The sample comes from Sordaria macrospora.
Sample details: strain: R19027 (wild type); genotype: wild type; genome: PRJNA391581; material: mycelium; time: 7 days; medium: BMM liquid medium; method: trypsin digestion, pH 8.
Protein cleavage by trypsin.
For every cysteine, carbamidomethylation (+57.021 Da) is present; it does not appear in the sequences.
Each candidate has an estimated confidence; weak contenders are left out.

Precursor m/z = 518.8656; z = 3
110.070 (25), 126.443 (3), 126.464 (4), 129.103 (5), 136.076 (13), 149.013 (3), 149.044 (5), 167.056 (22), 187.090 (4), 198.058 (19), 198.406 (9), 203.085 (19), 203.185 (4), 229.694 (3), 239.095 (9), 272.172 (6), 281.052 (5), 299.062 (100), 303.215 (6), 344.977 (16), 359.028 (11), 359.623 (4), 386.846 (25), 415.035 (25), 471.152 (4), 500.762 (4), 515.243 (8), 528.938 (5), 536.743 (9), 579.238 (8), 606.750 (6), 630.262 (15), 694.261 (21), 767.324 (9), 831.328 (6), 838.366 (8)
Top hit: M(+15.99)MSEGTAHDCM(+15.99)PR
Estimated confidence: 55%
Lower-ranked matches: MM(+15.99)SEGTAHDCM(+15.99)PR - 35%
Protein's organism: Sordaria macrospora
Fragment assignments for the first candidate: imm(H) (110.070), y5 (694.261), y5-CH4SO (630.262), y6-CH4SO (767.324), y4 (579.238), y7-CH4SO (838.366), y4-CH4SO (515.243), y2 (272.172), y6 (831.328)